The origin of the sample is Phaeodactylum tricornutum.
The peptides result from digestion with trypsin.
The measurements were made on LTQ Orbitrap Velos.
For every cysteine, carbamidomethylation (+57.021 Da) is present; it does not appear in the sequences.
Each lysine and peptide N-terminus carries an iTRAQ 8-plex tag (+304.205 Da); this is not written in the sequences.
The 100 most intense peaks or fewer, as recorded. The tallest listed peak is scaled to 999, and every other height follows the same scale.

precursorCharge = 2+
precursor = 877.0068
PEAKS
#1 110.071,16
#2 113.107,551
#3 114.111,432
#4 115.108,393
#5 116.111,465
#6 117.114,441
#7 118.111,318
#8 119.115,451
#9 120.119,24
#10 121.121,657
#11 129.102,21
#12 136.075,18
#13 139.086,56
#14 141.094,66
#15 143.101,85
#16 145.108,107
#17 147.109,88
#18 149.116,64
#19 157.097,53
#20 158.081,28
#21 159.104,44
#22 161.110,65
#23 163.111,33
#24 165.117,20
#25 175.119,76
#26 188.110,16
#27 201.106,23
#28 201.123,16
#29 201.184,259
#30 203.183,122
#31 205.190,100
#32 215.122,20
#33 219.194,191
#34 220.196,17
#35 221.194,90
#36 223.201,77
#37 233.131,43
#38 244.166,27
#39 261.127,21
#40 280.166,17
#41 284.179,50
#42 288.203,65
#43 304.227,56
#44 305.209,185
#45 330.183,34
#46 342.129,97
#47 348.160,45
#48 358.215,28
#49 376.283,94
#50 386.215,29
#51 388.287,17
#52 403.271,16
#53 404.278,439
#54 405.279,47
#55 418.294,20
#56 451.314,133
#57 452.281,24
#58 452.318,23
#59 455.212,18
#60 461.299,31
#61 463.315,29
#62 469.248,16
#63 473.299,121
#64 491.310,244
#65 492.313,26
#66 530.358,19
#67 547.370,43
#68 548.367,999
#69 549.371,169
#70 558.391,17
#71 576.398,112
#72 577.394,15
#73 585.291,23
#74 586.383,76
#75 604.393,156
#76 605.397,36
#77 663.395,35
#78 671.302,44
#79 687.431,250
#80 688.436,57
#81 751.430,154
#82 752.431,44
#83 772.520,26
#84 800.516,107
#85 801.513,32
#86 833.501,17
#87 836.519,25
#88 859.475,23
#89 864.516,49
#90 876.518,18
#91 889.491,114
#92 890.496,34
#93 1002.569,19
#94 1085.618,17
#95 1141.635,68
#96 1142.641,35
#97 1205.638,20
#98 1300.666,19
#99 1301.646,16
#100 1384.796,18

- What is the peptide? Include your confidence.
  VSIM[Oxidation]LPQ[Deamidated]DPK (good)

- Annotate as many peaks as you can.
  - y2, 548.367
- tag reporter, 121.121
- tag reporter, 113.107
- tag reporter, 116.111
- tag reporter, 119.115
- tag reporter, 117.114
- b1, 404.278
- tag reporter, 114.111
- tag reporter, 115.108
- tag reporter, 118.111
- b4-CH4SO, 687.431
- b2, 491.310
- intact tag, 305.209
- y2 iso1, 549.371
- b3, 604.393
- b4, 751.430
- y1, 451.314
- b2-H2O, 473.299
- y5, 889.491
- a3, 576.398
- b5-CH4SO, 800.516
- PQ[Deamidated]D internal, 342.129
- a1, 376.283
- b3-H2O, 586.383
- b8-CH4SO, 1141.635
- b4-CH4SO iso1, 688.436
- b5, 864.516
- b1 iso1, 405.279
- b4 iso1, 752.431
- IM[Oxidation]-CO internal, 233.131
- b3 iso1, 605.397
- y3, 663.395
- b8-CH4SO iso1, 1142.641
- y5 iso1, 890.496
- b5-CH4SO iso1, 801.513
- a2, 463.315
- b2 iso1, 492.313
- a5, 836.519
- tag reporter, 120.119
- y1 iso1, 452.318
- IM[Oxidation] internal, 261.127
- b8, 1205.638
- y2-H2O, 530.358
- y6, 1002.569
- LPQ[Deamidated]D internal, 455.212
- SI internal, 201.123

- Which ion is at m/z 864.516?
  m/z 864.516: b5, the first 5 residues (VSIML), charge 1+.

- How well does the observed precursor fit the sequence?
  With a calculated m/z of 877.0049, the error comes to +2.1 ppm.

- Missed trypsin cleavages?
  Count: 0.